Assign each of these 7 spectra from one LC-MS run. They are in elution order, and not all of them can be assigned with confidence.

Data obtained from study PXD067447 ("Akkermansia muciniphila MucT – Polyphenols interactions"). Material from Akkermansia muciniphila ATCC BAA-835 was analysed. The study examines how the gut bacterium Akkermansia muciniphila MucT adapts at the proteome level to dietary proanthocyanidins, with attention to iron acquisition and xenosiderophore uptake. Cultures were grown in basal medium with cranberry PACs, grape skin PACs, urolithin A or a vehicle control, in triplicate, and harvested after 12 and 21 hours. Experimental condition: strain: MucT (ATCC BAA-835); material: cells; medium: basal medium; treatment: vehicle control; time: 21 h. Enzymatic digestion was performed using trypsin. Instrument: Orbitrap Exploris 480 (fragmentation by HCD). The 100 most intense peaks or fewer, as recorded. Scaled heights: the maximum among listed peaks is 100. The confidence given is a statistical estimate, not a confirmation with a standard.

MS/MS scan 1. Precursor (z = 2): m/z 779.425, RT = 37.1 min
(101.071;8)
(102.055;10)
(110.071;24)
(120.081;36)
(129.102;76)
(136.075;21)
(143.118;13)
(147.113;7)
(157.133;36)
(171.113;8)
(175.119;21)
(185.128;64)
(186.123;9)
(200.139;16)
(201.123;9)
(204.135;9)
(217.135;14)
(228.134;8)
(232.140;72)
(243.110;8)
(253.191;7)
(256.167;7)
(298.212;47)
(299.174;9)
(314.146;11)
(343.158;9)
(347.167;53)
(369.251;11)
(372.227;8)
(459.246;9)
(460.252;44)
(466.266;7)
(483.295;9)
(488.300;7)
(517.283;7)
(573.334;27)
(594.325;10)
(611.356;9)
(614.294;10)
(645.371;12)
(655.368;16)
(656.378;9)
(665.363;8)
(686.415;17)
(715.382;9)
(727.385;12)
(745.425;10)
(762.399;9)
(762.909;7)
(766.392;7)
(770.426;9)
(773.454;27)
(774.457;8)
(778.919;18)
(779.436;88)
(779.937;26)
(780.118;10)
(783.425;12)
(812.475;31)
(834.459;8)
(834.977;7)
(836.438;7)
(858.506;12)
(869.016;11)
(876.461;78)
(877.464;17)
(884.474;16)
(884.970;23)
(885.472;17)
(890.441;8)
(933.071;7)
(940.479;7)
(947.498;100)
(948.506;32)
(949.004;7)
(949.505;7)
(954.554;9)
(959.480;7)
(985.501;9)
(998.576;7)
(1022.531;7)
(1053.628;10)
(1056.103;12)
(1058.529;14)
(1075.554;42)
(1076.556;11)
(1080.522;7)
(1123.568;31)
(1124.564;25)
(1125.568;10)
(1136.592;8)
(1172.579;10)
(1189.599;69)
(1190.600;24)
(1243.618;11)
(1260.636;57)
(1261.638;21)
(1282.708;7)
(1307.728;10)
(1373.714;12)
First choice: ALLANQACSLILN[+0.9840]GR
P(correct): 99%
Interpreted peaks: 101.071 (Q immonium) | 157.133 (a2) | 175.119 (y1) | 185.128 (b2) | 201.123 (internal SL) | 232.140 (y2) | 243.110 (internal NQ) | 298.212 (b3) | 314.146 (internal ANQ) | 347.167 (y3) | 369.251 (b4) | 460.252 (y4) | 466.266 (b5-NH3) | 483.295 (b5) | 573.334 (y5) | 594.325 (b6-NH3) | 611.356 (b6) | 665.363 (b7-NH3) | 686.415 (y6) | 770.426 (prec-H2O²⁺) | 773.454 (y7) | 774.457 (y7 13C) | 876.461 (y8) | 877.464 (y8 13C) | 947.498 (y9) | 948.506 (y9 13C) | 949.505 (y9 13C2) | 1058.529 (y10-NH3) | 1075.554 (y10) | 1076.556 (y10 13C) | 1172.579 (y11-NH3) | 1189.599 (y11) | 1190.600 (y11 13C) | 1243.618 (y12-NH3) | 1260.636 (y12) | 1261.638 (y12 13C) | 1373.714 (y13)

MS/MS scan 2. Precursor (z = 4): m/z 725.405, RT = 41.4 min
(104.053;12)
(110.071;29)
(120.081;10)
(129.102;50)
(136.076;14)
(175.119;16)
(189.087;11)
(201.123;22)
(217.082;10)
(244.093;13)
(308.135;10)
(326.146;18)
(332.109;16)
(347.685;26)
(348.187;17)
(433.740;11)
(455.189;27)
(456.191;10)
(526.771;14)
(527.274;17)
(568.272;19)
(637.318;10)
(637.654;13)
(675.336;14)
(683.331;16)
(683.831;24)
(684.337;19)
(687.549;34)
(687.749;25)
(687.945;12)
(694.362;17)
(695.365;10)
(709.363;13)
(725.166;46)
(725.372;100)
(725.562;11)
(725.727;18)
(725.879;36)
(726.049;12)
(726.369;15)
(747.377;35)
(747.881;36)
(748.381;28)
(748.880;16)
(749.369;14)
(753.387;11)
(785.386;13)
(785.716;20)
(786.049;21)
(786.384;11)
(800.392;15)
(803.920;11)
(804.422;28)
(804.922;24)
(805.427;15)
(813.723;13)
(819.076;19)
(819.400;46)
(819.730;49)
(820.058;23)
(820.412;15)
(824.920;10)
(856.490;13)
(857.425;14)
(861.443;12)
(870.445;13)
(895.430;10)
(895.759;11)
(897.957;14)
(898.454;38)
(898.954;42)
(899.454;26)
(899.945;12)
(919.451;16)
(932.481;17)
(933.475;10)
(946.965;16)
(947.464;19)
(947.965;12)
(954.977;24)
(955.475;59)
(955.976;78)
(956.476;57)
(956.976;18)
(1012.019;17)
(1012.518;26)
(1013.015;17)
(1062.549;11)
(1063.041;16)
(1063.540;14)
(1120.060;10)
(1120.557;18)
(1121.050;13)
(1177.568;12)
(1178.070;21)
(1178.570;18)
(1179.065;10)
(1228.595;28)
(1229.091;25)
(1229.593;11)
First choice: AGDYVVALAIVDPQKTLLVASEN[+0.9840]GLGKR
P(correct): 90%
Interpreted peaks: 136.076 (Y immonium) | 175.119 (y1) | 244.093 (b3) | 856.490 (y16²⁺) | 861.443 (y8) | 932.481 (y9)

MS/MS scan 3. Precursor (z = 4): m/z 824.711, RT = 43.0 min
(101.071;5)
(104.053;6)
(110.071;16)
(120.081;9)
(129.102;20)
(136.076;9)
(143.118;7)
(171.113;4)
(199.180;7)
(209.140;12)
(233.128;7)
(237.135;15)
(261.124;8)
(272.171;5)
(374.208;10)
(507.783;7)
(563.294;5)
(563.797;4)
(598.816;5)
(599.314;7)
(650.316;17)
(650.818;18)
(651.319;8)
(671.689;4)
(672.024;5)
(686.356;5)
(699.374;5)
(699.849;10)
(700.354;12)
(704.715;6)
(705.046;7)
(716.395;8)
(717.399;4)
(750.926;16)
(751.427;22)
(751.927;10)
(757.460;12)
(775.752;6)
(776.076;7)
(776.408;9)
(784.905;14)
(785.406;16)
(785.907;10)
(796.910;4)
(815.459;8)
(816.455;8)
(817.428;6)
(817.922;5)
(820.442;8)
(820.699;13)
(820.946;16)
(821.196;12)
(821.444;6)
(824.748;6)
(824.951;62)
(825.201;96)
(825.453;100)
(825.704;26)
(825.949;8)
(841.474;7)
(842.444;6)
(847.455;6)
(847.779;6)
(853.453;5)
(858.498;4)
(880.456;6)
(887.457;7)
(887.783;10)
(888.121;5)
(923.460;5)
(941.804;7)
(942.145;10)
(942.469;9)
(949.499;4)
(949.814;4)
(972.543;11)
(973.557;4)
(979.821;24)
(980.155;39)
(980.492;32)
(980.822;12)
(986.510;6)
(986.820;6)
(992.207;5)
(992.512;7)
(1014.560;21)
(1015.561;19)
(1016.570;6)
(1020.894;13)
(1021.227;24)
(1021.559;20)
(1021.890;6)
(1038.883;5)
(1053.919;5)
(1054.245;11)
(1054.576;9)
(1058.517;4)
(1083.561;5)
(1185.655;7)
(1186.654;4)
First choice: SLTHLHHALDACVLGLIPYIIPAHHNGLLR via the M+1 peak
P(correct): 90%
Interpreted peaks: 110.071 (H immonium) | 136.076 (Y immonium) | 507.783 (y9²⁺) | 563.294 (b10²⁺) | 563.797 (b10²⁺ 13C) | 598.816 (b11²⁺) | 599.314 (b11²⁺ 13C) | 650.316 (b12²⁺) | 650.818 (b12²⁺ 13C) | 651.319 (b12²⁺ 13C2) | 699.849 (b13²⁺) | 700.354 (b13²⁺ 13C) | 750.926 (y13²⁺) | 751.427 (y13²⁺ 13C) | 751.927 (y13²⁺ 13C2) | 784.905 (b15²⁺) | 785.406 (b15²⁺ 13C) | 785.907 (b15²⁺ 13C2) | 1014.560 (y9) | 1015.561 (y9 13C) | 1016.570 (y9 13C2)

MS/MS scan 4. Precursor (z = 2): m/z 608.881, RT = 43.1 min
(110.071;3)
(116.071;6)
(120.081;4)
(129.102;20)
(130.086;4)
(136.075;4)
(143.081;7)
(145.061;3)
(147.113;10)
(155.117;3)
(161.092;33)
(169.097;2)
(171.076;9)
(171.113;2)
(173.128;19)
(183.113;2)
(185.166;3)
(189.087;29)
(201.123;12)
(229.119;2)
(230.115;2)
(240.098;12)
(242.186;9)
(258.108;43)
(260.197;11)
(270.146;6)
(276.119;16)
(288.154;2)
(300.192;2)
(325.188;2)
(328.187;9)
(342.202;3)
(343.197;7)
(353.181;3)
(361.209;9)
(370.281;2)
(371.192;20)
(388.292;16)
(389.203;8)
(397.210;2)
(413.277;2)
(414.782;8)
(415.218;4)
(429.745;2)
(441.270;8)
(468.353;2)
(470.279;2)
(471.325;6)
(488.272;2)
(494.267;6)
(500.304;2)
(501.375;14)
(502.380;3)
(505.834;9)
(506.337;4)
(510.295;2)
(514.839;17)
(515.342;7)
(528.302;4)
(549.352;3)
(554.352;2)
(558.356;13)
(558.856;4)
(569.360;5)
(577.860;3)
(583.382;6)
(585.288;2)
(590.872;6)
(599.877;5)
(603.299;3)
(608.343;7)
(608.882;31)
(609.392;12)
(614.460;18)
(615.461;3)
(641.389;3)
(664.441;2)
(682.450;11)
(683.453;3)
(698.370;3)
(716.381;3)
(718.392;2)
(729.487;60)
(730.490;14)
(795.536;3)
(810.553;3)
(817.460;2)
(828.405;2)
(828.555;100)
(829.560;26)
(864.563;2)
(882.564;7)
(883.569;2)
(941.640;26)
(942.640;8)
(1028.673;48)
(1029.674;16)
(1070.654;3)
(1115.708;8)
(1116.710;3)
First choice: TSSIVDILKLK
P(correct): 99%
Interpreted peaks: 129.102 (y1-H2O) | 130.086 (y1-NH3) | 147.113 (y1) | 161.092 (a2) | 171.076 (b2-H2O) | 173.128 (internal SI-CO) | 183.113 (internal SI-H2O) | 189.087 (b2) | 201.123 (internal SI) | 229.119 (internal DI) | 242.186 (y2-H2O) | 258.108 (b3-H2O) | 260.197 (y2) | 270.146 (internal SSI-H2O) | 276.119 (b3) | 288.154 (internal SSI) | 300.192 (internal SIV) | 328.187 (internal IVD) | 342.202 (internal DIL) | 361.209 (a4) | 370.281 (y3-H2O) | 371.192 (b4-H2O) | 388.292 (y3) | 389.203 (b4) | 414.782 (y7²⁺) | 415.218 (internal SIVD) | 441.270 (internal IVDI) | 468.353 (internal ILKL) | 470.279 (b9-H2O²⁺) | 471.325 (y8²⁺) | 488.272 (b5) | 501.375 (y4) | 502.380 (y4 13C) | 505.834 (y9-H2O²⁺) | 506.337 (y9-H2O²⁺ 13C) | 514.839 (y9²⁺) | 515.342 (y9²⁺ 13C) | 549.352 (y10-H2O²⁺) | 558.356 (y10²⁺) | 558.856 (y10²⁺ 13C) | 585.288 (b6-H2O) | 599.877 (prec-H2O²⁺) | 603.299 (b6) | 608.882 (prec²⁺) | 614.460 (y5) | 615.461 (y5 13C) | 698.370 (b7-H2O) | 716.381 (b7) | 729.487 (y6) | 730.490 (y6 13C) | 810.553 (y7-H2O) | 828.555 (y7) | 829.560 (y7 13C) | 941.640 (y8) | 942.640 (y8 13C) | 1028.673 (y9) | 1029.674 (y9 13C) | 1070.654 (b10) | 1115.708 (y10) | 1116.710 (y10 13C)

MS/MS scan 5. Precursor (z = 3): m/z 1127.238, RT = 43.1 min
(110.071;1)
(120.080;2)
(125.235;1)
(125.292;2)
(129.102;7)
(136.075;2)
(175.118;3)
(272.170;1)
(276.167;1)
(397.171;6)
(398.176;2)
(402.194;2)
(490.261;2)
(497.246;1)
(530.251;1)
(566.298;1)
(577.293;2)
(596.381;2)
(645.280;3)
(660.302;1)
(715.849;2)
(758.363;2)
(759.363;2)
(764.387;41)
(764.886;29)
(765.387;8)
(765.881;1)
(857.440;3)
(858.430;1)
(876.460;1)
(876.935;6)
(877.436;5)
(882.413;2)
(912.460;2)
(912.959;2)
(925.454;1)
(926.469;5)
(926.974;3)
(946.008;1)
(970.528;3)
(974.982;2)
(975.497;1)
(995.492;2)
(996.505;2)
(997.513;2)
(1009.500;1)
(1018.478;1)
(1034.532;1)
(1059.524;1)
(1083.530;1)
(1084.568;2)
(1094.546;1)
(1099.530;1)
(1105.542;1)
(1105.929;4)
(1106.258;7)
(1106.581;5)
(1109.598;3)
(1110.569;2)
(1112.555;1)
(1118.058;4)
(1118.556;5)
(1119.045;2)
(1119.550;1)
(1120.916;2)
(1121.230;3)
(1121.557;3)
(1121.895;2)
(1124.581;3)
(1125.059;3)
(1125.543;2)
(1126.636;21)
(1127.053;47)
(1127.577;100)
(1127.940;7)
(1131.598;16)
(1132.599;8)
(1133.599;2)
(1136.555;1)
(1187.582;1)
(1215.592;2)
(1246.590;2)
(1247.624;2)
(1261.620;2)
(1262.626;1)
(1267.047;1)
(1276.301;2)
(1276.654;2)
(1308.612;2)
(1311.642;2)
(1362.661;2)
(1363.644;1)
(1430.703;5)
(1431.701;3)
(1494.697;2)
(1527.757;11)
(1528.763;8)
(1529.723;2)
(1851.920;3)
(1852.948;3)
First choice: SGKEQDIVLNMFKFDVPPSDPGTSLVSLSDR via the M+1 peak
P(correct): 99%
Interpreted peaks: 120.080 (F immonium) | 175.118 (y1) | 276.167 (internal FK) | 397.171 (internal PPSD) | 398.176 (internal PPSD 13C) | 402.194 (b4) | 490.261 (y4) | 530.251 (b5) | 566.298 (y11²⁺) | 577.293 (y5) | 645.280 (b6) | 715.849 (y14²⁺) | 758.363 (b7) | 759.363 (b7 13C) | 764.387 (y15²⁺) | 764.886 (y15²⁺ 13C) | 765.387 (y15²⁺ 13C2) | 857.440 (b8) | 876.460 (y8) | 876.935 (b15²⁺) | 877.436 (b15²⁺ 13C) | 926.469 (b16²⁺) | 926.974 (b16²⁺ 13C) | 970.528 (b9) | 974.982 (b17²⁺) | 1034.532 (y10) | 1084.568 (b10) | 1120.916 (prec-H2O³⁺) | 1121.230 (prec-NH3³⁺) | 1121.557 (prec-NH3³⁺ 13C) | 1121.895 (prec-NH3³⁺ 13C2) | 1131.598 (y11) | 1132.599 (y11 13C) | 1133.599 (y11 13C2) | 1215.592 (b11) | 1261.620 (y23²⁺) | 1362.661 (b12) | 1430.703 (y14) | 1431.701 (y14 13C) | 1527.757 (y15) | 1528.763 (y15 13C) | 1851.920 (b16)

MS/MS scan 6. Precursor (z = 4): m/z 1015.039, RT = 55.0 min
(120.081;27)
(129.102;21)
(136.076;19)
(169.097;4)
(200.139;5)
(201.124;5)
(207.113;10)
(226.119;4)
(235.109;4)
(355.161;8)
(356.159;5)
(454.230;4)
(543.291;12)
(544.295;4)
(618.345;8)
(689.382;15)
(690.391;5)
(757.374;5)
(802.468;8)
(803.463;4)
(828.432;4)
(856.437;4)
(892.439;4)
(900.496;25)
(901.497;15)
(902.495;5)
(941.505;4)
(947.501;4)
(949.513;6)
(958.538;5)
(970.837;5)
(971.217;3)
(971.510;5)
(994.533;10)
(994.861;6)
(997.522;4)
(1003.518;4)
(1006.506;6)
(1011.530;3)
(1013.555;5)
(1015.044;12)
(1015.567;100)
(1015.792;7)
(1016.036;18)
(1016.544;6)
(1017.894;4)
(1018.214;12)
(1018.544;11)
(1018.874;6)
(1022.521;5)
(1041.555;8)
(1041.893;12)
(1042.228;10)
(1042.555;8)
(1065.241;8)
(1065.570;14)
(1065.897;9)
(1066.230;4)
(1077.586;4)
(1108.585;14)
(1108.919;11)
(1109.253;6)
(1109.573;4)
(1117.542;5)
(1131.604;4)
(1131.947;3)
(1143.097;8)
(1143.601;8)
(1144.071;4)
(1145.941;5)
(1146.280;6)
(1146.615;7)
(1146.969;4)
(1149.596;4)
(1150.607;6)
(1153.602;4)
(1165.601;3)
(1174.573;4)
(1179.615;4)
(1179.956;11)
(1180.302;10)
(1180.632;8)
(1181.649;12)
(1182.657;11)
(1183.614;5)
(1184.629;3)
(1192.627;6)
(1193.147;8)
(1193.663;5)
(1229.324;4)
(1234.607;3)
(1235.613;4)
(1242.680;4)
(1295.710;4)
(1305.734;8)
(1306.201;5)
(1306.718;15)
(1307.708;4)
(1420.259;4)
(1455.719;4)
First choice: SLFPAGN[+0.9840]ALHLALPEQVPGAPGLEYAFNPALPFLPSPSR
P(correct): 30%
Competing matches: SLFPAGNALHLALPEQVPGAPGLEYAFNPALPFLPSPSR via the M+1 peak (prob. 15%); SLFPAGNALHLALPEQ[+0.9840]VPGAPGLEYAFNPALPFLPSPSR (prob. 15%)
Deamidation and a 13C precursor both add about 1 Da.
Interpreted peaks (top candidate): 120.081 (F immonium) | 136.076 (Y immonium) | 201.124 (b2) | 226.119 (internal PAG) | 355.161 (internal PEQ) | 454.230 (internal PEQV) | 543.291 (y5) | 544.295 (y5 13C) | 900.496 (y8) | 901.497 (y8 13C) | 902.495 (y8 13C2) | 1041.555 (b21²⁺) | 1149.596 (y22²⁺) | 1295.710 (y12) | 1306.718 (b13)

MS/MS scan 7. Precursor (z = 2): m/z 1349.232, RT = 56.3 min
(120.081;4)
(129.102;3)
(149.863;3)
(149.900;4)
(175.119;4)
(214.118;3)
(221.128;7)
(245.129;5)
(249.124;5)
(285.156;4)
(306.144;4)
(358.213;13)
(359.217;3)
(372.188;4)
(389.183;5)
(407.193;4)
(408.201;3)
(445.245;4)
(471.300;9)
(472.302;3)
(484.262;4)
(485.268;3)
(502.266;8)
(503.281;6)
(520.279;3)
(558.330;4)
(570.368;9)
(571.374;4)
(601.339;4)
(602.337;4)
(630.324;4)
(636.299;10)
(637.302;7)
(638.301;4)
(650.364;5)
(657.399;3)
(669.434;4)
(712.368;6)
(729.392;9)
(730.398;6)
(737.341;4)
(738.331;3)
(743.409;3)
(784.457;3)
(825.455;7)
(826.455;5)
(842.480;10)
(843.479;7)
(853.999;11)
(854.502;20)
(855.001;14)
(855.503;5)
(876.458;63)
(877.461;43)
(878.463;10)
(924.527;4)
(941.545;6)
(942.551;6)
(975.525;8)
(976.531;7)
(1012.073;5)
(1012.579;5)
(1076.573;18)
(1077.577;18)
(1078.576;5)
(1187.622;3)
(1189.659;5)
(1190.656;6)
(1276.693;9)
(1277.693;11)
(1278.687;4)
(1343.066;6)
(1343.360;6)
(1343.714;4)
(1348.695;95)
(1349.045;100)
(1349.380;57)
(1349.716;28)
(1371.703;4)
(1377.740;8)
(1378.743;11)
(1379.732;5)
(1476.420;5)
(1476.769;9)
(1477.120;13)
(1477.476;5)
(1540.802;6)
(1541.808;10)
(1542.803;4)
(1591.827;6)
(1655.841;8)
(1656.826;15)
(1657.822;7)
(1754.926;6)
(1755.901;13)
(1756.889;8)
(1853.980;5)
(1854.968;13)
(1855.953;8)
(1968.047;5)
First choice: VNASPFLIVVDYTSITVPEFTNLR via the M+2 peak
P(correct): 99%
Interpreted peaks: 120.081 (F immonium) | 175.119 (y1) | 214.118 (b2) | 285.156 (b3) | 358.213 (internal PFL) | 359.217 (internal PFL 13C) | 372.188 (b4) | 445.245 (internal SPFL) | 471.300 (internal PFLI) | 472.302 (internal PFLI 13C) | 570.368 (internal PFLIV) | 571.374 (internal PFLIV 13C) | 650.364 (y5) | 669.434 (internal PFLIVV) | 712.368 (b7-NH3) | 729.392 (b7) | 730.398 (b7 13C) | 825.455 (b8-NH3) | 826.455 (b8-NH3 13C) | 842.480 (b8) | 843.479 (b8 13C) | 876.458 (y7) | 877.461 (y7 13C) | 878.463 (y7 13C2) | 924.527 (b9-NH3) | 941.545 (b9) | 942.551 (b9 13C) | 975.525 (y8) | 976.531 (y8 13C) | 1076.573 (y9) | 1077.577 (y9 13C) | 1078.576 (y9 13C2) | 1189.659 (y10) | 1190.656 (y10 13C) | 1276.693 (y11) | 1277.693 (y11 13C) | 1278.687 (y11 13C2) | 1377.740 (y12) | 1378.743 (y12 13C) | 1540.802 (y13) | 1541.808 (y13 13C) | 1542.803 (y13 13C2) | 1655.841 (y14) | 1853.980 (y16) | 1854.968 (y16 13C)